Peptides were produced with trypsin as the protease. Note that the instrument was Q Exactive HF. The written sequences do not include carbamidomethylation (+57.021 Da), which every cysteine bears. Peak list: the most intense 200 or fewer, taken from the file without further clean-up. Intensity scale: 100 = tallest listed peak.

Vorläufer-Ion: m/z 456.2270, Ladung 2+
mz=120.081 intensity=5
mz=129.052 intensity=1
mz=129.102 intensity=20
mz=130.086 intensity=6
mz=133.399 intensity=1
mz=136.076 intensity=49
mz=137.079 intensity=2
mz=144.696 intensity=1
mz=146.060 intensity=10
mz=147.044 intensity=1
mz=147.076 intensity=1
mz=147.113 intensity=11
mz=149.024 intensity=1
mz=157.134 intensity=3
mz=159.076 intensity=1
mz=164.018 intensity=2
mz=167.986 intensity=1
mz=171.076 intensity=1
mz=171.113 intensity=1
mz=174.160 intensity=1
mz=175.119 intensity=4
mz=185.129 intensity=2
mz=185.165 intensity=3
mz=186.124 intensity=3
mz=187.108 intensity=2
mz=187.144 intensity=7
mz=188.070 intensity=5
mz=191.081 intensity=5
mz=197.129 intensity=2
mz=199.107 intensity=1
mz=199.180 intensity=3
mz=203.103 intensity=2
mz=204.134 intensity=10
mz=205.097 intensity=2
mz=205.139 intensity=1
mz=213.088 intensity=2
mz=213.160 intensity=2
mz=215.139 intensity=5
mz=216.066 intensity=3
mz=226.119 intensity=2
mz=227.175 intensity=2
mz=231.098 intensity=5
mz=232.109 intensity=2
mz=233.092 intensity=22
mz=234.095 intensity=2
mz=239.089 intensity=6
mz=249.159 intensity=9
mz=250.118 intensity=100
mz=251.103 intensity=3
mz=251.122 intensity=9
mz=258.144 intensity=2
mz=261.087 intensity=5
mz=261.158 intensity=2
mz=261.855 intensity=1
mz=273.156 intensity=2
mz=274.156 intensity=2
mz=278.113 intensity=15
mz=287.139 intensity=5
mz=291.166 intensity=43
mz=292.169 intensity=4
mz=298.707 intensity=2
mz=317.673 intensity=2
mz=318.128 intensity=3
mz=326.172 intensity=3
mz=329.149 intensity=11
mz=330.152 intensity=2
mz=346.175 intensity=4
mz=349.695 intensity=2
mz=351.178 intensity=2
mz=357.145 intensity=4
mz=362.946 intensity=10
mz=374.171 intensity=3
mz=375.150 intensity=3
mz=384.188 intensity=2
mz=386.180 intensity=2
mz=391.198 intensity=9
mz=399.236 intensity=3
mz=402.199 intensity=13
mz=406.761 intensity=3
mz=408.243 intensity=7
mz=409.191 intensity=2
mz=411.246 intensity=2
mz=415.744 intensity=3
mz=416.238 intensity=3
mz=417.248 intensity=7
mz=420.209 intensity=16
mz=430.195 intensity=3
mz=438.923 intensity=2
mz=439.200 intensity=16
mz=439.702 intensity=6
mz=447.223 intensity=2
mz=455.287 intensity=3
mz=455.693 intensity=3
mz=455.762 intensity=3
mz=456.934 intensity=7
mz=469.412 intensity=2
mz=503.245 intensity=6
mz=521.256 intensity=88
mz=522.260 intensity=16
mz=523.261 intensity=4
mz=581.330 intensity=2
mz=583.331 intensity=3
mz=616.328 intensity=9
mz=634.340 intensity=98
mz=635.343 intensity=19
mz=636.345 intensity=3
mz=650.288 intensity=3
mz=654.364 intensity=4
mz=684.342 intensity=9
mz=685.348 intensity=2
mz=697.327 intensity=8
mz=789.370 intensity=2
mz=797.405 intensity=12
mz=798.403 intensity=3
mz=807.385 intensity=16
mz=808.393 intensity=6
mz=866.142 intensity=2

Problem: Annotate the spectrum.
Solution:
mz,ion
147.113,y1+
204.134,y2+
291.166,y3+
420.209,y4+
521.256,y5+
634.340,y6+
317.673,y6++
797.405,y7+
278.113,b2+
391.198,b3+
129.102,y1-H2O+
130.086,y1-NH3+
186.124,y2-H2O+
187.108,y2-NH3+
273.156,y3-H2O+
402.199,y4-H2O+
503.245,y5-H2O+
616.328,y6-H2O+
261.087,b2-NH3+
374.171,b3-NH3+
250.118,a2+
447.223,parent-H2O++
187.144,internal IT-CO
197.129,internal IT-H2O
203.103,internal TE-CO
213.088,internal TE-H2O
215.139,internal IT
231.098,internal TE
318.128,internal TES
375.150,internal TESG
136.076,imm Y
137.079,imm Y 13C
205.139,y2+ 13C
251.122,a2+ 13C
292.169,y3+ 13C
522.260,y5+ 13C
523.261,y5+ 13C2
635.343,y6+ 13C
636.345,y6+ 13C2
798.403,y7+ 13C

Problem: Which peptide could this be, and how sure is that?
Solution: NYITESGK - firm, 99%

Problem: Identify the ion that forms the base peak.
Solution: You are looking at a2+ at m/z 250.118, which corresponds to the first 2 residues (NY), charge 1+, minus CO.

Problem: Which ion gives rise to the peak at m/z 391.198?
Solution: m/z 391.198, ion b3+, the first 3 residues (NYI), charge 1+.

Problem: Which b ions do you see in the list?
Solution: b2 and b3.